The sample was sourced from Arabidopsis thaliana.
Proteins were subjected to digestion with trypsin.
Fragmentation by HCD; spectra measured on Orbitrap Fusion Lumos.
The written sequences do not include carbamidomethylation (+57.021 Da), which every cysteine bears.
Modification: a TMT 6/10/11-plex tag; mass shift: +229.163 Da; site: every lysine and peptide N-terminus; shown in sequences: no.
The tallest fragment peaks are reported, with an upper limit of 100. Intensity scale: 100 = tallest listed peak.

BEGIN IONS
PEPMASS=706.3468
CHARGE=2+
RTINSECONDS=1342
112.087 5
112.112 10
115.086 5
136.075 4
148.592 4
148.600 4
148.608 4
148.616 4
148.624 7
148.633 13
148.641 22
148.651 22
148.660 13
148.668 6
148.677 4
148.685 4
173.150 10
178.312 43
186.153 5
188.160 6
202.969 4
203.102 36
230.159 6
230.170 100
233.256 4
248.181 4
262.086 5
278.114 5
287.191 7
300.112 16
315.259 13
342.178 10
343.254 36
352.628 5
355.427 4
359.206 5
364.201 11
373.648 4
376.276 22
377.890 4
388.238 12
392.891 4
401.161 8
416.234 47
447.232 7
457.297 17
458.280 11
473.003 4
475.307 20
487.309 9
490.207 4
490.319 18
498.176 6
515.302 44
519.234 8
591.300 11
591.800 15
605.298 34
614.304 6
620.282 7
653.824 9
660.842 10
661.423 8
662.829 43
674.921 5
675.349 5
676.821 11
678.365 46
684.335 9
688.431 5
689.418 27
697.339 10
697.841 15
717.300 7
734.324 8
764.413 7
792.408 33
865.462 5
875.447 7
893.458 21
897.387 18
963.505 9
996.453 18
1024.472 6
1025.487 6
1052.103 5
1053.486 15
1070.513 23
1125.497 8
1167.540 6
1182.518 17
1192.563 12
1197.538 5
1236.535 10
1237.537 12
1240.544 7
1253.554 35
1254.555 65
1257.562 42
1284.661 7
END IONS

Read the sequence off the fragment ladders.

With m/z 706.3468 and charge 2+, the precursor has a neutral mass of 1410.679 Da.

y ladder from the C-terminus, baseline water + proton = 19.018:
y2 203.102: +184.084 = a mass that would fit P + S
y3 359.206: +156.104 = R
y4 519.234: +160.028 = C(+57.02)
y5 620.282: +101.048 = T
y6 734.324: +114.042 = N
y7 897.387: +163.063 = Y
y8 996.453: +99.066 = V
y9 1125.497: +129.044 = E
Intact peptide (MH+) less the final y ion: 286.19 = G with the terminal +229.16

The b-ion series, read from the N-terminus, with a start of 1.007 (one proton):
b1 287.191: +286.184 = G with the terminal +229.16
b2 416.234: +129.043 = E
b3 515.302: +99.068 = V
b4 678.365: +163.063 = Y
b5 792.408: +114.043 = N
b6 893.458: +101.050 = T
b7 1053.486: +160.028 = C(+57.02)
Final b -> MH+ less water: 340.19 = unidentified residues

Partial sequence: GEVYNTCR<gap 184.084>.

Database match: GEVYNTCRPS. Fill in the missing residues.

PS weighs 184.085, for the gap of 184.084.
Its calculated mass is 1410.676 Da, and the precursor gives 1410.679.

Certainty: confident
Peak identities:
| m/z | ion |
|---|---|
| 112.087 | immonium R-NH3 |
| 136.075 | immonium Y |
| 203.102 | y2 |
| 230.170 | tag ion |
| 287.191 | b1 |
| 342.178 | y3-NH3 |
| 359.206 | y3 |
| 388.238 | a2 |
| 416.234 | b2 |
| 487.309 | a3 |
| 515.302 | b3 |
| 519.234 | y4 |
| 605.298 | b8++ |
| 620.282 | y5 |
| 653.824 | b9++ |
| 678.365 | b4 |
| 697.339 | precursor-H2O++ |
| 697.841 | precursor-H2O++ M+1 |
| 717.300 | y6-NH3 |
| 734.324 | y6 |
| 764.413 | a5 |
| 792.408 | b5 |
| 865.462 | a6 |
| 875.447 | b6-H2O |
| 893.458 | b6 |
| 897.387 | y7 |
| 996.453 | y8 |
| 1025.487 | a7 |
| 1053.486 | b7 |
| 1125.497 | y9 |
| 1192.563 | b8-NH3 |